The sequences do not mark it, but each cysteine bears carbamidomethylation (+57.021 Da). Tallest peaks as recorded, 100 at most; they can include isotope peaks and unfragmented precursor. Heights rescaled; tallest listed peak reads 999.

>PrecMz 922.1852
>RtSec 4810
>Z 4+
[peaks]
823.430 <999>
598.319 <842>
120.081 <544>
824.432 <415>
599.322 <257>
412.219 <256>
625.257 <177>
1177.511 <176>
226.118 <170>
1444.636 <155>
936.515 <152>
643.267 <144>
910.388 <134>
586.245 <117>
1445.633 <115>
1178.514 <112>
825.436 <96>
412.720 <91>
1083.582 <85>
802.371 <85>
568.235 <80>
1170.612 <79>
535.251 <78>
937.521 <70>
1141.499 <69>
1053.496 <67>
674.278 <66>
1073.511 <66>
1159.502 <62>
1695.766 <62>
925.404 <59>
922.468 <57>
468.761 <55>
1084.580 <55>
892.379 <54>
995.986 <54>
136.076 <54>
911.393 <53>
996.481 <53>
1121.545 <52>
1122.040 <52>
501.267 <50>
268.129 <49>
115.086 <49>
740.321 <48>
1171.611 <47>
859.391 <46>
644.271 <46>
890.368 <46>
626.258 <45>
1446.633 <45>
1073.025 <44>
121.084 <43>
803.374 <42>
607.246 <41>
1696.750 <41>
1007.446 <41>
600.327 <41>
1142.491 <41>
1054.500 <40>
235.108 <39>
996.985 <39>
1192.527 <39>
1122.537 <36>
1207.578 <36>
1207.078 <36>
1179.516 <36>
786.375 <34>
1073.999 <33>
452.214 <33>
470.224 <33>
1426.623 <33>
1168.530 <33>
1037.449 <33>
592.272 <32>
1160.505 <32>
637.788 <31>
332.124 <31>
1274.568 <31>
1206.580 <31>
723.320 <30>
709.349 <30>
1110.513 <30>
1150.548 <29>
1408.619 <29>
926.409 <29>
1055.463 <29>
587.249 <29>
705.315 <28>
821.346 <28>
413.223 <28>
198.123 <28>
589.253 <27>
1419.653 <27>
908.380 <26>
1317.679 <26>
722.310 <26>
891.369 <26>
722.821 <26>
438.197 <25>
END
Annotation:
120.081,imm. F
121.084,imm. F 13C
136.076,imm. Y
198.123,PQ-28 internal
226.118,PQ internal
235.108,FS internal
268.129,GPP[Oxidation] internal
412.219,y7(2+)
412.720,y7(2+) 13C
413.223,y7(2+) 13C2
438.197,P[Oxidation]GPP[Oxidation]G internal
452.214,PPQE internal
468.761,y8(2+)
501.267,y4
535.251,PP[Oxidation]GPP[Oxidation]G internal
568.235,b7-18
586.245,b7
587.249,b7 13C
598.319,y5
599.322,y5 13C
600.327,y5 13C2
625.257,b8-18
626.258,b8-18 13C
643.267,b8
644.271,b8 13C
709.349,y6-17
722.310,b9-18
740.321,b9
823.430,y7
824.432,y7 13C
825.436,y7 13C2
892.379,b11-18
910.388,b11
911.393,b11 13C
936.515,y8
937.521,y8 13C
995.986,y18(2+)
996.481,y18(2+) 13C
996.985,y18(2+) 13C2
1007.446,b12
1073.025,y20(2+)
1083.582,y9
1084.580,y9 13C
1121.545,y21(2+)
1122.040,y21(2+) 13C
1122.537,y21(2+) 13C2
1159.502,b14-18
1160.505,b14-18 13C
1170.612,y10
1171.611,y10 13C
1177.511,b14
1178.514,b14 13C
1179.516,b14 13C2
1206.580,y23(2+)
1207.078,y23(2+) 13C
1207.578,y23(2+) 13C2
1274.568,b15
1317.679,y11
1426.623,b17-18
1444.636,b17
1445.633,b17 13C
1446.633,b17 13C2
1695.766,b20
Peptide call: TGDSGPAGPP[Oxidation]GPP[Oxidation]GPP[Oxidation]GPPGPPSGGYDFSFLPQPPQEK (confidence 75%); or none of these (confidence 25%)
Precursor neutral mass: 3684.712 Da

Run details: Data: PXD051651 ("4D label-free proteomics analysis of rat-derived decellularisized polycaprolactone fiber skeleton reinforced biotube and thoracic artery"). Material from Rattus norvegicus was analysed. Experimental condition: material: decellularized polycaprolactone fiber reinforced biotube. Proteolysis: trypsin. MS instrument: Orbitrap Fusion | fragmentation: HCD.